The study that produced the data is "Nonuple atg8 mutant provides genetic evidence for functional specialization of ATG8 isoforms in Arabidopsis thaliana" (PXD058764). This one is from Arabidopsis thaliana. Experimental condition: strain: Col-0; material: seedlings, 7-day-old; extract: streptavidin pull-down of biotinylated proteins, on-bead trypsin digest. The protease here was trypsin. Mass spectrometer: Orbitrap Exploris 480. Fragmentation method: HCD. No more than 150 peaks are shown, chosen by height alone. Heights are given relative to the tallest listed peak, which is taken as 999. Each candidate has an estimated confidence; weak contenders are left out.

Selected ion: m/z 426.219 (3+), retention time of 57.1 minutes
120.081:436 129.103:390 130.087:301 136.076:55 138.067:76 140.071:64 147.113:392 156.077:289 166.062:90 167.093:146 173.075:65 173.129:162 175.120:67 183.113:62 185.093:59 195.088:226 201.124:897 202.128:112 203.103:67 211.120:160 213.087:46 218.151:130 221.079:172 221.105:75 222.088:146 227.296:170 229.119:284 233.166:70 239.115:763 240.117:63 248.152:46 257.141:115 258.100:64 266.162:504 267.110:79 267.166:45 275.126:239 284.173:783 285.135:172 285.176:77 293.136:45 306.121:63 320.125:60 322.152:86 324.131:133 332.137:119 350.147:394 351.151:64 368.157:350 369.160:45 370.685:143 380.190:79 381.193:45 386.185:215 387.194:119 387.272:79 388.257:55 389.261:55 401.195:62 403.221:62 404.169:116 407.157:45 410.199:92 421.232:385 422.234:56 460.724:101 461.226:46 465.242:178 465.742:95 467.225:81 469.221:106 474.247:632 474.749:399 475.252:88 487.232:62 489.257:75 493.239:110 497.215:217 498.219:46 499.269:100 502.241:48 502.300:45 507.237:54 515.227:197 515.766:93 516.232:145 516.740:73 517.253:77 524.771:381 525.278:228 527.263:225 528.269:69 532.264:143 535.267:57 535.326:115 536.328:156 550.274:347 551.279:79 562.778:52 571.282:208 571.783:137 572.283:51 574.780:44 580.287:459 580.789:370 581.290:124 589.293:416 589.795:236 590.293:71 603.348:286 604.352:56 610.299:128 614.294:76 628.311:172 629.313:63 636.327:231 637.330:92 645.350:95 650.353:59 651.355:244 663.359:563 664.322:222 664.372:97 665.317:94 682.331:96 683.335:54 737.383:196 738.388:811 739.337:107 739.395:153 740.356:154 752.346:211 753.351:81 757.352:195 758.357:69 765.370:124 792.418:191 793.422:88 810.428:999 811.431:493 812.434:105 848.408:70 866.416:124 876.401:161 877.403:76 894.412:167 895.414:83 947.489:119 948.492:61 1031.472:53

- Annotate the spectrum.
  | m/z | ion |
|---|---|
| 147.113 | y1 +K |
| 284.173 | y2 +H |
| 421.232 | y3 +H |
| 211.120 | y3^2 |
| 550.274 | y4 +E |
| 663.359 | y5 +I |
| 810.428 | y6 +F |
| 947.489 | y7 +H |
| 474.247 | y7^2 |
| 524.771 | y8^2 +T |
| 589.293 | y9^2 +E |
| 229.119 | b2 +VE |
| 467.225 | b4 +TH |
| 614.294 | b5 +F |
| 129.103 | y1-18 |
| 130.087 | y1-17 |
| 266.162 | y2-18 |
| 403.221 | y3-18 |
| 532.264 | y4-18 |
| 645.350 | y5-18 |
| 792.418 | y6-18 |
| 465.242 | y7-18^2 |
| 515.766 | y8-18^2 |
| 580.287 | y9-18^2 |
| 201.124 | a2 |
| 221.105 | internal-TH-18 |
| 239.115 | internal-TH |
| 257.141 | internal-HF-28 |
| 267.110 | internal-EH |
| 275.126 | internal-HH |
| 285.135 | internal-HF |
| 350.147 | internal-ETH-18 |
| 368.157 | internal-ETH |
| 386.185 | internal-THF |
| 404.169 | internal-EHH |
| 499.269 | internal-THFI |
| 515.227 | internal-ETHF |
| 517.253 | internal-IEHH |
| 527.263 | internal-HFIE |
| 120.081 | immonium F |
| 202.128 | a2 M+1 |
| 240.117 | internal-TH M+1 |
| 267.166 | y2-18 M+1 |
| 285.176 | y2 M+1 |
| 351.151 | internal-ETH-18 M+1 |
| 369.160 | internal-ETH M+1 |
| 422.234 | y3 M+1 |
| 465.742 | y7-18^2 M+1 |
| 474.749 | y7^2 M+1 |
| 475.252 | y7^2 M+2 |
| 528.269 | internal-HFIE M+1 |
| 551.279 | y4 M+1 |
| 580.789 | y9-18^2 M+1 |
| 581.290 | y9-18^2 M+2 |
| 589.795 | y9^2 M+1 |
| 590.293 | y9^2 M+2 |
| 793.422 | y6-18 M+1 |
| 811.431 | y6 M+1 |
| 812.434 | y6 M+2 |
| 948.492 | y7 M+1 |

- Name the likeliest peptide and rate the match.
  VETHFIEHHK
Assignment confidence: firm, 99%
Alternatives: none

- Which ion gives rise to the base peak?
  m/z 810.428: y6, the last 6 residues (FIEHHK), charge 1+.

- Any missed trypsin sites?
  No missed cleavages.